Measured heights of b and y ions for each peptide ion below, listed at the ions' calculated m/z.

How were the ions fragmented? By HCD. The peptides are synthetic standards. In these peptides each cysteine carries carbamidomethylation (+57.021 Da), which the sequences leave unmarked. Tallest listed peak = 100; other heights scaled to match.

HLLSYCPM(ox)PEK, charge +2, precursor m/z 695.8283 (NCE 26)
147.113	4	y1
251.150	100	b2
276.155	1	y2
364.234	18	b3
373.208	21	y3
451.266	5	b4
509.728	1	b8(2+)
520.244	1	y4
614.330	5	b5
617.296	14	y5
627.299	2	y10(2+)
774.360	10	b6
777.327	8	y6
940.390	10	y7
1018.448	16	b8
1027.422	35	y8
1140.506	97	y9
1244.544	4	b10
1253.590	17	y10

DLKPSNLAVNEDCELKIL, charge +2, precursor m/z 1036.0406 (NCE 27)
229.118	5	b2
245.186	5	y2
357.213	11	b3
373.281	27	y3
454.266	4	b4
486.365	9	y4
541.298	3	b5
615.408	2	y5
648.825	2	b12(2+)
655.341	4	b6
728.840	2	b13(2+)
768.425	13	b7
775.438	11	y6
793.362	8	b14(2+)
839.462	14	b8
849.904	5	b15(2+)
857.938	27	y15(2+)
890.465	5	y7
913.951	18	b16(2+)
921.985	26	y16(2+)
938.531	22	b9
970.493	100	b17(2+)
978.527	31	y17(2+)
1019.508	5	y8
1052.573	5	b10
1133.551	13	y9
1181.616	5	b11
1232.619	6	y10
1296.643	6	b12
1303.656	9	y11
1416.740	2	y12

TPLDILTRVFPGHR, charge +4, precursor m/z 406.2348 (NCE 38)
156.593	13	y2(2+)
175.119	99	y1
185.103	1	y3(2+)
199.108	14	b2
233.630	20	y4(2+)
290.168	2	y7(3+)
312.178	29	y2
369.199	61	y3
427.219	11	b4
434.749	5	y7(2+)
455.771	11	b8(2+)
466.252	91	y4
485.272	45	y8(2+)
505.306	2	b9(2+)
540.303	3	b5
541.815	92	y9(2+)
598.357	88	y10(2+)
613.320	26	y5
653.387	2	b6
655.870	100	y11(2+)
655.877	100	b12(2+)
712.412	46	y12(2+)

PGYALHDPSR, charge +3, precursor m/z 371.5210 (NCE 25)
155.081	11	b2
175.119	15	y1
180.106	5	y3(2+)
306.148	29	y5(2+)
318.145	9	b3
320.166	24	b6(2+)
359.204	100	y3
362.690	11	y6(2+)
377.680	35	b7(2+)
389.182	23	b4
398.209	12	y7(2+)
474.231	29	y4
479.741	16	y8(2+)
502.266	19	b5
508.251	67	y9(2+)
611.290	22	y5
795.411	6	y7

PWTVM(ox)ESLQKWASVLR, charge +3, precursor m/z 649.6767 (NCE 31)
175.119	25	y1
284.139	52	b2
385.187	19	b3
430.261	10	y7(2+)
474.303	25	y4
545.341	49	y5
731.420	100	y6
781.922	23	y13(2+)
832.445	99	y14(2+)
859.515	39	y7
925.485	33	y15(2+)
987.573	22	y8
1187.690	6	y10

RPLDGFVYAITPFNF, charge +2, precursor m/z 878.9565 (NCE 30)
166.086	44	y1
280.129	50	y2
427.198	9	y3
474.751	17	b8(2+)
482.272	36	b4
510.269	24	b9(2+)
524.250	100	y4
566.811	5	b10(2+)
617.335	17	b11(2+)
625.298	48	y5
686.362	10	b6
785.430	23	b7
948.494	19	b8
1019.531	37	b9
1132.615	42	b10
1233.663	92	b11
1477.784	7	b13

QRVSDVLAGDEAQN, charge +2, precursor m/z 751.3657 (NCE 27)
133.061	18	y1
261.119	71	y2
285.167	9	b2
332.156	25	y3
384.235	7	b3
399.727	9	b7(2+)
435.246	14	b8(2+)
461.199	11	y4
463.756	5	b9(2+)
471.267	7	b4
521.270	36	b10(2+)
576.226	3	y5
585.791	67	b11(2+)
586.294	51	b5
621.310	32	b12(2+)
633.247	21	y6
685.363	70	b6
704.285	29	y7
798.447	100	b7
817.369	16	y8
869.484	93	b8
916.437	2	y9
926.505	21	b9
1031.464	1	y10
1041.532	33	b10
1118.496	1	y11
1170.575	40	b11
1217.564	1	y12
1241.612	60	b12
1369.671	9	b13

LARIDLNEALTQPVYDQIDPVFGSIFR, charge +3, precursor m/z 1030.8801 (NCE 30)
175.119	16	y1
322.187	12	y2
341.230	6	b3
435.271	7	y3
461.761	4	y8(2+)
463.259	19	b8(2+)
498.777	20	b9(2+)
522.303	5	y4
555.319	7	b10(2+)
569.341	7	b5
579.325	19	y5
605.843	8	b11(2+)
669.872	7	b12(2+)
682.425	5	b6
718.399	6	b13(2+)
726.393	22	y6
796.468	6	b7
825.462	5	y7
876.951	18	y15(2+)
922.515	100	y8
925.510	17	b8
996.547	32	b9
1027.549	10	b18(2+)
1037.542	61	y9
1109.631	30	b10
1150.625	21	y10
1210.679	18	b11
1278.684	8	y11
1338.738	62	b12
1393.711	9	y12
1534.859	8	b14
1556.774	12	y13
1752.896	19	y15

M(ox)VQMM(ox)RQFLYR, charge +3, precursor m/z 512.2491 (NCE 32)
175.119	25	y1
247.111	13	b2
338.182	14	y2
375.170	7	b3
441.751	13	y6(2+)
451.266	16	y3
515.269	16	y7(2+)
580.789	46	y8(2+)
598.335	17	y4
644.818	100	y9(2+)
694.352	24	y10(2+)
726.393	8	y5

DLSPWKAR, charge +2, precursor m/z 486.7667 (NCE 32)
175.119	11	y1
229.118	53	b2
246.156	8	y2
280.669	5	y4(2+)
316.150	11	b3
329.195	95	y5(2+)
372.711	65	y6(2+)
374.251	20	y3
413.203	1	b4
429.253	6	y7(2+)
560.330	29	y4
657.383	100	y5
727.377	3	b6
744.415	48	y6
798.414	1	b7
857.499	1	y7

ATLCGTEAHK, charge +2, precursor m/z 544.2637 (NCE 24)
147.113	10	y1
173.092	18	b2
284.172	8	y2
286.176	3	b3
355.209	5	y3
401.679	15	y7(2+)
446.207	9	b4
458.221	100	y8(2+)
484.251	4	y4
503.228	3	b5
508.745	32	y9(2+)
585.299	4	y5
642.321	45	y6
733.319	4	b7
802.351	58	y7
915.435	33	y8
941.415	11	b9